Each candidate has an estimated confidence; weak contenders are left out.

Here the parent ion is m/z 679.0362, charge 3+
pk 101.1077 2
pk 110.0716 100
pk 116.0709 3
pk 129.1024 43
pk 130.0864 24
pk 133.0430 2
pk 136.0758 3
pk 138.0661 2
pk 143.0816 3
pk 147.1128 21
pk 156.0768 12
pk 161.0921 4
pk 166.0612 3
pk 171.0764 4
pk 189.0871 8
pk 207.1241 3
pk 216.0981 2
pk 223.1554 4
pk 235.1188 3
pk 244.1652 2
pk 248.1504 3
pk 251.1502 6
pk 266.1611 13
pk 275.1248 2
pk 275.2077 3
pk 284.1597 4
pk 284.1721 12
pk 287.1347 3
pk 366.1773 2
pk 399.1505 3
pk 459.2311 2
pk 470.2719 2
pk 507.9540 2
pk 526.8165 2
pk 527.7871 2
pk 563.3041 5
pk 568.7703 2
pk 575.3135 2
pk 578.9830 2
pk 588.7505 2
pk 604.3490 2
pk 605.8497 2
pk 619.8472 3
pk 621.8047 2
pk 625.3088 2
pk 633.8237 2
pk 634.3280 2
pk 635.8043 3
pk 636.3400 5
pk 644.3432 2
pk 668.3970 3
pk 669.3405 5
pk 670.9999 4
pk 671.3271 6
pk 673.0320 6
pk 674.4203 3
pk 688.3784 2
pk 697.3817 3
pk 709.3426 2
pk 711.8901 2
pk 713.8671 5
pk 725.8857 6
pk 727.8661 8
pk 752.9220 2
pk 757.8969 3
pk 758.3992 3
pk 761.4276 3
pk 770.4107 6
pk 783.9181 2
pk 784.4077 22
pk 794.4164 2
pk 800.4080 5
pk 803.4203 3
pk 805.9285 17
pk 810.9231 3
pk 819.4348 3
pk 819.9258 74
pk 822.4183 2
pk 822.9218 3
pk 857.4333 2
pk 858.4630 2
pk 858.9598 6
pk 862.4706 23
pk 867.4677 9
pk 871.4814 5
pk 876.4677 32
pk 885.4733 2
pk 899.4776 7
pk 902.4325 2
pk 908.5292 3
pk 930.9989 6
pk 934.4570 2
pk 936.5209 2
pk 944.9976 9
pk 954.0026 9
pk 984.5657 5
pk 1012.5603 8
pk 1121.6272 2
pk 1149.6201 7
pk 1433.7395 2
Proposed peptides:
1. STLPDADREREAILAIHK - very high, 99%
Mods: none
Share of listed intensity explained: 63%
Bonds covered: 11 of 17
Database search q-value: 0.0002
From protein: Alpha-actinin-4 (Actn4, P57780)
Measured neutral mass: 2034.087 Da
Assignments:
ion	m/z
y1	147.1128
y2	284.1721
y11++	668.3970
y13++	761.4276
y15++	867.4677
b2	189.0871
b11++	635.8043
b12++	671.3271
b13++	727.8661
b14++	784.4077
b15++	819.9258
b16++	876.4677
b17++	944.9976
y1-H2O	129.1024
y1-NH3	130.0864
y2-H2O	266.1611
y13-NH3++	752.9220
y15-H2O++	858.4630
y15-NH3++	858.9598
b2-H2O	171.0764
b3-H2O	284.1597
b15-H2O++	810.9231
a2	161.0921
p-H2O+++	673.0320
IH-CO internal	223.1554
IH internal	251.1502
PDAD internal	399.1505
REAI internal	470.2719
K immonium	101.1077
H immonium	110.0716

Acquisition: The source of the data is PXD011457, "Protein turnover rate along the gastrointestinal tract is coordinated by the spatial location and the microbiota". Source organism: Mus musculus. The study measures protein turnover and expression of intestinal epithelial cell proteins in mice by in vivo stable isotope labelling over time. Five intestinal segments are compared, and germ-free mice are compared with conventionally raised mice. Recorded for this sample: fraction: SAX fraction pH 11. Cleavage enzyme: trypsin. How were the ions fragmented? By HCD.